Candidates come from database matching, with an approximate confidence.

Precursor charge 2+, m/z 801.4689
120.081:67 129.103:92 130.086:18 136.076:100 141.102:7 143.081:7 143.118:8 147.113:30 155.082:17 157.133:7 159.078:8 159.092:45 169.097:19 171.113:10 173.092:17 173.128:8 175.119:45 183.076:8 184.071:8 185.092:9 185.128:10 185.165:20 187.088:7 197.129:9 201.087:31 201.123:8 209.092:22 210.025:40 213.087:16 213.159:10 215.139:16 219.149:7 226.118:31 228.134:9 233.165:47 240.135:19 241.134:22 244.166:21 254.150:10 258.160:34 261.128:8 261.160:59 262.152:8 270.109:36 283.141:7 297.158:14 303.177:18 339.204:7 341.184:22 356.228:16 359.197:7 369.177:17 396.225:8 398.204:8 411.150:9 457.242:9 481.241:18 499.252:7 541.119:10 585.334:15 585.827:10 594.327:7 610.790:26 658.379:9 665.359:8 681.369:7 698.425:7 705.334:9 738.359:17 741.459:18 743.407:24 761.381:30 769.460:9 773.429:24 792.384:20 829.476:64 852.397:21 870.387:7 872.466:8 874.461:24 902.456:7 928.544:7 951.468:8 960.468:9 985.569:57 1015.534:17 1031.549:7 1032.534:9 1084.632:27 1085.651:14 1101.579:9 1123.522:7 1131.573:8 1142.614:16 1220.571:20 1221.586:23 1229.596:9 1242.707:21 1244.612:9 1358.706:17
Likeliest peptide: LFVSAVGVPTQATIAK, 0.90
Elemental formula: C74H124N18O21 | Calculated monoisotopic mass: 1600.9188 Da | Precursor mass error: +2.7 ppm | Intensity explained: 28% | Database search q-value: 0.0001 | Species: Phaeocystis antarctica
Fragment assignments: immonium F (120.081); y1-H2O (129.103); y1-NH3 (130.086); y1 (147.113); y2-NH3 (201.123); int AVG (228.134); a2 (233.165); int GVP (254.150); b2 (261.160); int PTQA (398.204); int PTQAT (499.252); y8 (829.476); y9 (928.544); y10 (985.569); y11 (1084.632); y13 (1242.707)

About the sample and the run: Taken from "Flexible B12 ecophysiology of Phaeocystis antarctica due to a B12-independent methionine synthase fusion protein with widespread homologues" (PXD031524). The sample material stems from Phaeocystis antarctica. Tryptic digests of culture proteins; trap and C18 reverse-phase nano-LC (140 min gradient) on a Q Exactive Orbitrap, data-dependent top-10 MS2, label-free. Digestion enzyme: trypsin. The mass spectrometer was Q Exactive.